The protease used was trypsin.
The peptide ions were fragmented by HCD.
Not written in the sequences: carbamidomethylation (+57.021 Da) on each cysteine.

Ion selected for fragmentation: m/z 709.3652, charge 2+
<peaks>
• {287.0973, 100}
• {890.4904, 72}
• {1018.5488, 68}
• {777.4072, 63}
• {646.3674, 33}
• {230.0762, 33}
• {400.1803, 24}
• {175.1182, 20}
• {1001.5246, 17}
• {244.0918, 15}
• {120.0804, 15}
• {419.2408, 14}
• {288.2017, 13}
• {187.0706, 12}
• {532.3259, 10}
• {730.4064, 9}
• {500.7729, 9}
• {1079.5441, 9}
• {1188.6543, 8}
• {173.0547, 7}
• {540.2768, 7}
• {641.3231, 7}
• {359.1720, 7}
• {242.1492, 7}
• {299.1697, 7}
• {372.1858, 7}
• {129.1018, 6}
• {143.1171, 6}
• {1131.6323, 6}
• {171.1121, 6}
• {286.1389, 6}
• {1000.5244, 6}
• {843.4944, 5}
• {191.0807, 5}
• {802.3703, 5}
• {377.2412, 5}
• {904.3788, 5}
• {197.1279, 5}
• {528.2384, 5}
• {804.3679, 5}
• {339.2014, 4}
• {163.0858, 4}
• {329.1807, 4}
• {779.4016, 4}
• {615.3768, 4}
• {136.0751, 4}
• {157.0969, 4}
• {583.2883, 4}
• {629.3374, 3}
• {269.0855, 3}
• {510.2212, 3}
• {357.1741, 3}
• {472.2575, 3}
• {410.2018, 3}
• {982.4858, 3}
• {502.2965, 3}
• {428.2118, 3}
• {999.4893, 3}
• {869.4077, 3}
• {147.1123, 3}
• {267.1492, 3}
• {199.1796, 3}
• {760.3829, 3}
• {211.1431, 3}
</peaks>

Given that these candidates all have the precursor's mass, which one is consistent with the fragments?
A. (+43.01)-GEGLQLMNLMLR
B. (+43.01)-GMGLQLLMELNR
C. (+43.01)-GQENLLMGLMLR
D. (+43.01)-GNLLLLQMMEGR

Answer: A
b and y ions matched: 16 for A, 1 for B, 5 for C and 1 for D.

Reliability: 0.99
Peak labels:
* 175.1182 = y(1)
* 288.2017 = y(2)
* 419.2408 = y(3)
* 532.3259 = y(4)
* 646.3674 = y(5)
* 777.4072 = y(6)
* 890.4904 = y(7)
* 1018.5488 = y(8)
* 1131.6323 = y(9)
* 1188.6543 = y(10)
* 230.0762 = b(2)
* 287.0973 = b(3)
* 400.1803 = b(4)
* 528.2384 = b(5)
* 641.3231 = b(6)
* 999.4893 = b(9)
* 629.3374 = y(5)-NH3
* 760.3829 = y(6)-NH3
* 1001.5246 = y(8)-NH3
* 269.0855 = b(3)-H2O
* 372.1858 = a(4)
* 143.1171 = int. GL-CO
* 171.1121 = int. GL
* 187.0706 = int. EG
* 242.1492 = int. LQ
* 299.1697 = int. GLQ
* 359.1720 = int. LMN
* 428.2118 = int. EGLQ
* 472.2575 = int. LMNL